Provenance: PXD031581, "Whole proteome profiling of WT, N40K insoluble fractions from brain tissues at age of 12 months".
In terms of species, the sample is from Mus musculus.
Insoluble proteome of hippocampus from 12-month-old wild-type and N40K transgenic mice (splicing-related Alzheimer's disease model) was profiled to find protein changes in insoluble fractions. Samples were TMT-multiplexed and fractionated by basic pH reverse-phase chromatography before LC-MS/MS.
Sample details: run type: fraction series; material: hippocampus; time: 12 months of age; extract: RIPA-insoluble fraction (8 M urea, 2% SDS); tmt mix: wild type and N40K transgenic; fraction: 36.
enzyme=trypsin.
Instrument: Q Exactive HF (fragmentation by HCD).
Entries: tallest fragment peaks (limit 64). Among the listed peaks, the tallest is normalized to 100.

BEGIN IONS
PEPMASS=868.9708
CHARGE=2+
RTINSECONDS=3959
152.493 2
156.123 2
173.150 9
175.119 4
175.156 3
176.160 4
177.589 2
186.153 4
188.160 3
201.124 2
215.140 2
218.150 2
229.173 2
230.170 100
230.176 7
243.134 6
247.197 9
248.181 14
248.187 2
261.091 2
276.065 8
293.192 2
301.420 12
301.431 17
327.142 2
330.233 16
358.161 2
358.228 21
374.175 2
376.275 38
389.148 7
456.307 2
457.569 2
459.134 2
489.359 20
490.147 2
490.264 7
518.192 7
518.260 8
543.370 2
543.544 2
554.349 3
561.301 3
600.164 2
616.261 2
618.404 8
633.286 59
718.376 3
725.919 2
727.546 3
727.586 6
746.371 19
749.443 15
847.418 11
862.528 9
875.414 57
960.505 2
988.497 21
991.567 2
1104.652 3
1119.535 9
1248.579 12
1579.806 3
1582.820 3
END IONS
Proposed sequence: [TMT6plex]-QC[Carbamidomethyl]DLEIMEIK[TMT6plex]
ID confidence: 99%
PTMs: a TMT 6/10/11-plex tag on the N-terminus, carbamidomethylation on C2 and a TMT 6/10/11-plex tag on K10
Formula: C69[13C]8H131N15[15N]2O23S2
Monoisotopic mass: 1735.9254 Da
Intensity explained: 78%
Cleavages seen: 9 of 9
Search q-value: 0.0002
Observed mass: 1735.927 Da
Matched peaks: internal-LE-CO 215.140 | intact tag 230.170 | internal-LE 243.134 | internal-ME 261.091 | internal-C[Carbamidomethyl]D 276.065 | a1 330.233 | internal-DLE 358.161 | b1 358.228 | internal-EIM 374.175 | y1 376.275 | internal-C[Carbamidomethyl]DL 389.148 | y2 489.359 | a2 490.264 | internal-C[Carbamidomethyl]DLE 518.192 | b2 518.260 | b3-NH3 616.261 | y3 618.404 | b3 633.286 | a4 718.376 | b4 746.371 | y4 749.443 | a5 847.418 | y5 862.528 | b5 875.414 | a6 960.505 | b6 988.497 | y6 991.567 | y7 1104.652 | b7 1119.535 | b8 1248.579